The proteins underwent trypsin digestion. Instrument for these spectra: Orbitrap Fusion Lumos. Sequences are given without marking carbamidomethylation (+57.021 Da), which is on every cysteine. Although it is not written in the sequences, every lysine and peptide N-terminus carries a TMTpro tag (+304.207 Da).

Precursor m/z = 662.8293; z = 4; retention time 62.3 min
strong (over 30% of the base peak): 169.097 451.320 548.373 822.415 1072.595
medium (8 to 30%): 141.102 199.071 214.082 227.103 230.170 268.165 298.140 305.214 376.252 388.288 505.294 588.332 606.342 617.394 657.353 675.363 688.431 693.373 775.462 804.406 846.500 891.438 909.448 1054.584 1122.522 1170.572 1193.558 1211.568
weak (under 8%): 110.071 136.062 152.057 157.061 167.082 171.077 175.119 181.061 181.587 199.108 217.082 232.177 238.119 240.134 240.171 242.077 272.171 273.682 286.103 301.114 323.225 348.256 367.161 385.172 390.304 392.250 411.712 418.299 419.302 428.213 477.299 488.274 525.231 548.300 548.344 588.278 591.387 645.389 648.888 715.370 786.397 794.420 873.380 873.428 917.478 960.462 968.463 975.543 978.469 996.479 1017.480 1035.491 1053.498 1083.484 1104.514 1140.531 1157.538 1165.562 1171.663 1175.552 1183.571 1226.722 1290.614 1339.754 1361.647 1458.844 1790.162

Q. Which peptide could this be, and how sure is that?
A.
1. AETSESSGSAPAVPEASAS(+79.97)PK [99%]

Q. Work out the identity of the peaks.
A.
y1	451.320
y2	548.373
y3	715.370
y8	1170.572
y17^2+	978.469
b1	376.252
b2	505.294
b3	606.342
b4	693.373
b5	822.415
b6	909.448
b7	996.479
b8	1053.498
b9	1140.531
b10	1211.568
y3-H3PO4	617.394
y4-H3PO4	688.431
y5-H3PO4	775.462
y6-H3PO4	846.500
y7-H3PO4	975.543
y7-H3PO4^2+	488.274
y8-H3PO4	1072.595
y9-H3PO4	1171.663
y11-H3PO4	1339.754
b3-H2O	588.332
b4-H2O	675.363
b5-H2O	804.406
b6-H2O	891.438
b8-H2O	1035.491
b9-H2O	1122.522
b10-H2O	1193.558
b11-H2O	1290.614
b12-H2O	1361.647
a1	348.256
a2	477.299
a5	794.420
a10	1183.571
internal-AP-CO	141.102
internal-AP	169.097
internal-SE-H2O	199.071
internal-PE-CO	199.108
internal-SE	217.082
internal-PE	227.103
internal-APA	240.134
internal-PAV	268.165
internal-PEA	298.140
internal-PEAS	385.172
whole tag	305.214

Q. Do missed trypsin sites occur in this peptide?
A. None present.

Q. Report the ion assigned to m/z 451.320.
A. Ion y1 is the peak at m/z 451.320: the last residue (K), charge 1+.